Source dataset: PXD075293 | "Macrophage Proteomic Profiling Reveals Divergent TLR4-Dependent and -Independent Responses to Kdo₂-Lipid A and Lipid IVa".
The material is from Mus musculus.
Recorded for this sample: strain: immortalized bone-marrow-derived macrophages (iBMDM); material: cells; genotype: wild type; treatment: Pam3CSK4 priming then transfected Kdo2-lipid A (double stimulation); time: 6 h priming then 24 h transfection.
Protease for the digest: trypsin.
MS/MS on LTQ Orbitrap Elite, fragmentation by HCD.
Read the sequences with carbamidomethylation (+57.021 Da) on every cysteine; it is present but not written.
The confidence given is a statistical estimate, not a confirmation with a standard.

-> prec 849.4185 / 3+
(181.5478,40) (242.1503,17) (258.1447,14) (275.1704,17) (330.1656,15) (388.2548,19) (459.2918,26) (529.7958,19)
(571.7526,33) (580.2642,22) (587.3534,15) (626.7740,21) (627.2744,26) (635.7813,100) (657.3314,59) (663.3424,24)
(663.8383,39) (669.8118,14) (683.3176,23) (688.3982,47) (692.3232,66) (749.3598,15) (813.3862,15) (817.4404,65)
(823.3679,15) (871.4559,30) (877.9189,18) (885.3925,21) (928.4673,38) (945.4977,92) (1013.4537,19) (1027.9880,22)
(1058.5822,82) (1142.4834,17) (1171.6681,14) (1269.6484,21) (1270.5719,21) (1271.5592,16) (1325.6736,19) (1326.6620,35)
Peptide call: unidentified